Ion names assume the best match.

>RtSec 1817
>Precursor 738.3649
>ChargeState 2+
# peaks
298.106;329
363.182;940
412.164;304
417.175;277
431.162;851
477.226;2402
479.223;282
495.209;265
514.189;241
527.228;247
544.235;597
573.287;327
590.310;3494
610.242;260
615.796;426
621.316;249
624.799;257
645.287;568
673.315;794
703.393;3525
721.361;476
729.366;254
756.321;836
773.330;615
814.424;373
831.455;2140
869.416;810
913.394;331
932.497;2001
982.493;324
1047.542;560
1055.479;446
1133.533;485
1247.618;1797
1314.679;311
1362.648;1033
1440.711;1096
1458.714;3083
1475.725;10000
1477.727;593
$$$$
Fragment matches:
363.18 y3
477.23 y4
544.24 b6
573.29 y5-NH3
590.31 y5
615.80 y12-NH3^2
645.29 b7
673.32 y13-NH3^2
703.39 y6
729.37 parent-H2O^2
756.32 b8-NH3
814.42 y7-NH3
831.46 y7
932.50 y8
982.49 b10-NH3
1247.62 y12
1362.65 y13
1475.73 parent
Rank 1: IN[+0.9840]GGSNTQLLNGMR [0.90]; or INGGSN[+0.9840]TQLLNGMR [0.05]
The peaks do not settle the modification site.
Molecular formula: C59H102N20O22S
Calculated mass: 1474.7198 Da
Precursor error: -3.1 ppm
Neutral mass: 1474.715 Da

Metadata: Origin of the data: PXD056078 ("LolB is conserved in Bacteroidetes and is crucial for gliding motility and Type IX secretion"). The sample under study is from Flavobacterium johnsoniae. Proteins were digested with trypsin. Data acquired on timsTOF Pro.